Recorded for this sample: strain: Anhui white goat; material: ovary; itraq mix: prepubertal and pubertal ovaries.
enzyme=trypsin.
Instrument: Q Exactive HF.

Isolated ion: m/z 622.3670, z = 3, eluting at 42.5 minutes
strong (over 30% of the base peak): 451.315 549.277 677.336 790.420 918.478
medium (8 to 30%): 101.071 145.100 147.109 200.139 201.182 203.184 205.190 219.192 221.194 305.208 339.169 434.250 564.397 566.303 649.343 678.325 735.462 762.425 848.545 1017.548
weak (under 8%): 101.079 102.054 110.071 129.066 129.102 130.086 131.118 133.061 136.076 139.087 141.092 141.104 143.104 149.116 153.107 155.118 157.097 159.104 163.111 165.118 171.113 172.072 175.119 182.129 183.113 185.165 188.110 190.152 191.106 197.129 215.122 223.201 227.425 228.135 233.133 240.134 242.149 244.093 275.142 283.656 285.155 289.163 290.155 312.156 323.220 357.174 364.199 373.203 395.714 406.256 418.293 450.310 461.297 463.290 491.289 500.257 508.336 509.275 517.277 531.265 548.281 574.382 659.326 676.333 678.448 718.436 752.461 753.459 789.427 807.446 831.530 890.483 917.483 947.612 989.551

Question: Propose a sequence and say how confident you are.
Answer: (+304.21)-EDQIQVIGNLK(+304.21)
Chance of being right: 99%

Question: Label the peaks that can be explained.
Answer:
451.315 → y1+
564.397 → y2+
735.462 → y4+
848.545 → y5+
947.612 → y6+
434.250 → b1+
549.277 → b2+
677.336 → b3+
790.420 → b4+
918.478 → b5+
1017.548 → b6+
718.436 → y4-NH3+
531.265 → b2-H2O+
659.326 → b3-H2O+
406.256 → a1+
649.343 → a3+
762.425 → a4+
890.483 → a5+
989.551 → a6+
171.113 → int(IG)
172.072 → int(GN)
242.149 → int(QI)
244.093 → int(DQ)
285.155 → int(IGN)
357.174 → int(DQI)
101.071 → immonium Q
102.054 → immonium E
305.208 → tag ion